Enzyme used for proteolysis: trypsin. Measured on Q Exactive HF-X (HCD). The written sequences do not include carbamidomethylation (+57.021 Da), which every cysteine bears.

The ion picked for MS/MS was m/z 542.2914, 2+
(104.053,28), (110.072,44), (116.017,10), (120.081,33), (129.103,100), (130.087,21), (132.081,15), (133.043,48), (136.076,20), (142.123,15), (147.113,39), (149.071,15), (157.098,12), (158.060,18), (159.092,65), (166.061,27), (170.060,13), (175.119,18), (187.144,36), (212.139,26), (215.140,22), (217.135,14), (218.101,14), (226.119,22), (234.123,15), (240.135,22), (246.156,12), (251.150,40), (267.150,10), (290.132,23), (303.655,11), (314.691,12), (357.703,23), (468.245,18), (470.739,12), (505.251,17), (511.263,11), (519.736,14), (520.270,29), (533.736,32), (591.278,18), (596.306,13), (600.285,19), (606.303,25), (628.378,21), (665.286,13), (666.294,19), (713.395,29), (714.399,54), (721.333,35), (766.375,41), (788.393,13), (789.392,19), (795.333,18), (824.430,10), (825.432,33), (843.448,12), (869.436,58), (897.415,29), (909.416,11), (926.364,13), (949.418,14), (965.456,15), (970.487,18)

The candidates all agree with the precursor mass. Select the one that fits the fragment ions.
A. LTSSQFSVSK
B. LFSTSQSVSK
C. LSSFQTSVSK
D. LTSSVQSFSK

Option D.

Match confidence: probable
Explained peaks: 147.113: y1 +K | 468.245: y4 +SFS | 596.306: y5 +Q | 869.436: y8 +SSV | 970.487: y9 +T | 215.140: b2 +LT | 129.103: y1-18 | 130.087: y1-17 | 187.144: a2 | 120.081: imm(F)